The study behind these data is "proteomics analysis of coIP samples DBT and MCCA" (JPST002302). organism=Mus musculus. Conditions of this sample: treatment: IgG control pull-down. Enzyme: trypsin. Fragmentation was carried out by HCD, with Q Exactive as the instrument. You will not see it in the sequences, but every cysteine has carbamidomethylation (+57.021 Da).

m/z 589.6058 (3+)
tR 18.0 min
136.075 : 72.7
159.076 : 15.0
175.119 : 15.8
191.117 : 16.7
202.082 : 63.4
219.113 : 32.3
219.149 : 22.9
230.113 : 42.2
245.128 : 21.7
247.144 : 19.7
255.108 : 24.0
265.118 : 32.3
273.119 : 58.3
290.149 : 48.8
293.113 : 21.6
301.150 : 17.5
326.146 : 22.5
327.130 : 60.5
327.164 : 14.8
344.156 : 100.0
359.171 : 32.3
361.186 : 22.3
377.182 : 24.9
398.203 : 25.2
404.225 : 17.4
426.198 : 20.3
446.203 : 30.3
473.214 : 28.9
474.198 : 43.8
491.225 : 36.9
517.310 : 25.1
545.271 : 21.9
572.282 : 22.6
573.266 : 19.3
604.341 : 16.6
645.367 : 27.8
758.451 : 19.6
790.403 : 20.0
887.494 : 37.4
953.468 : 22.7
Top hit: SNNYATYYADSVKDR (0.99)
Chemical formula: C76H111N21O28
Theoretical neutral mass: 1765.7907 Da
Mass error: +2.7 ppm
Share of listed intensity explained: 28%
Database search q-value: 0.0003
Precursor neutral mass: 1765.796 Da
Residues the ladder does not order: S1-N2, N3-Y7, A9-D10, V12-K13
Fragment annotation:
136.075  imm Y
175.119  y1
202.082  b2
273.119  y2-NH3
290.149  y2
517.310  y4
604.341  y5
790.403  y7
953.468  y8